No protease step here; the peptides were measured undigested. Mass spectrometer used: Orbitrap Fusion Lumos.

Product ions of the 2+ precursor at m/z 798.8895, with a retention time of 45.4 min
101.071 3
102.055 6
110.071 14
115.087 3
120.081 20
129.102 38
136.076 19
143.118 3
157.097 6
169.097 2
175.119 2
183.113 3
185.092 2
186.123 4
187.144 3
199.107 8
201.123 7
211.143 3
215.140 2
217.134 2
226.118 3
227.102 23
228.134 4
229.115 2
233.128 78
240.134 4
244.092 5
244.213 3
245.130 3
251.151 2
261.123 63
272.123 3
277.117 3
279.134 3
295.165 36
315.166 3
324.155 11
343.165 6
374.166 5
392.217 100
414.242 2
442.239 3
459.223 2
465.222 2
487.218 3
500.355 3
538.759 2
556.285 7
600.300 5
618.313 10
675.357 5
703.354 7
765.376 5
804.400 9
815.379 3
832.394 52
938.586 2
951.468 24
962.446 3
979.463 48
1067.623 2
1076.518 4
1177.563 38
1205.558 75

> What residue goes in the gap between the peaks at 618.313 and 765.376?
The distance between the peaks is 147.063, which fits the residue mass of phenylalanine (F), 147.068.

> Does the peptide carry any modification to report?
None.

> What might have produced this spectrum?
GREVNFEFPEPYL
Estimated confidence: 99%

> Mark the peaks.
392.22 y3; 233.13 PY-CO internal; 1205.56 b10; 261.12 PY internal; 832.39 b7; 979.46 b8; 1177.56 a10; 295.17 y2; 951.47 a8; 227.10 PE internal; 120.08 imm(F); 136.08 imm(Y); 324.16 PEP internal; 618.31 y5; 804.40 a7; 199.11 PE-CO internal; 556.29 b5; 703.35 b6; 102.06 imm(E); 675.36 a6; 765.38 y6; 600.30 y5-H2O; 1076.52 b9; 277.12 FE internal; 487.22 PEPY internal; 442.24 b4; 245.13 FP internal; 962.45 b8-NH3; 217.13 FP-CO internal; 414.24 a4; 538.76 b9^2

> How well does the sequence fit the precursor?
m/z calculated: 798.8883. Resulting error: +1.5 ppm.

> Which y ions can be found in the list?
y2, y3, y5 and y6.